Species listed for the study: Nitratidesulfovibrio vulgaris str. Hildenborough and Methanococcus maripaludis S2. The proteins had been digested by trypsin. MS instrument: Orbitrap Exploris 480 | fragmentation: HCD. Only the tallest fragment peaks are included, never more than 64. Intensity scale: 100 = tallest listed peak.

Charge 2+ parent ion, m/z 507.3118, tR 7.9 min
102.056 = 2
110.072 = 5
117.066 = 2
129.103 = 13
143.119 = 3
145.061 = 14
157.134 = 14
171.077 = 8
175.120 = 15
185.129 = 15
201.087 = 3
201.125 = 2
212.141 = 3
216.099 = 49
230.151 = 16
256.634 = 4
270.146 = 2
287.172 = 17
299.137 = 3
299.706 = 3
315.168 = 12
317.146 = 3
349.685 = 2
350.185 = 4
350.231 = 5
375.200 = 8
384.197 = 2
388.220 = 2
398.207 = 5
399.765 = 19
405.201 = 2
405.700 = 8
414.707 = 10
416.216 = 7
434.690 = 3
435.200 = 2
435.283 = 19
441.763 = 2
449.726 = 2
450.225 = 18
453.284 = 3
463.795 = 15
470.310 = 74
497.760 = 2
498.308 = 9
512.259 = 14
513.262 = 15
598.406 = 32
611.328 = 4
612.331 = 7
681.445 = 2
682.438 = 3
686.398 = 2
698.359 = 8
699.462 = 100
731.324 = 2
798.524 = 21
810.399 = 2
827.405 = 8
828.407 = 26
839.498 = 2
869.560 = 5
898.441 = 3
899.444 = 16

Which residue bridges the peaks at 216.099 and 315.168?
The peaks are 99.069 apart, matching valine (V) with residue mass 99.068.

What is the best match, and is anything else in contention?
SGAVTKPVVR
Probability: 99%
Other contenders: none found

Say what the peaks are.
175.120 (y1), 470.310 (y4), 598.406 (y5), 299.706 (y5 2+), 350.231 (y6 2+), 798.524 (y7), 399.765 (y7 2+), 869.560 (y8), 435.283 (y8 2+), 463.795 (y9 2+), 145.061 (b2), 216.099 (b3), 315.168 (b4), 416.216 (b5), 839.498 (b9), 453.284 (y4-NH3), 681.445 (y6-H2O), 398.207 (b5-H2O), 117.066 (a2), 287.172 (a4), 388.220 (a5), 498.308 (prec-H2O 2+), 201.125 (internal VT), 212.141 (internal TK-H2O), 230.151 (internal TK)
Another precursor seems to contribute: LAESVHAER, 2+, precursor 506.27. Ions: 185.129 (b2), 375.200 (y3), 512.259 (y4), 611.328 (y5), 698.359 (y6), 827.405 (y7), 898.441 (y8)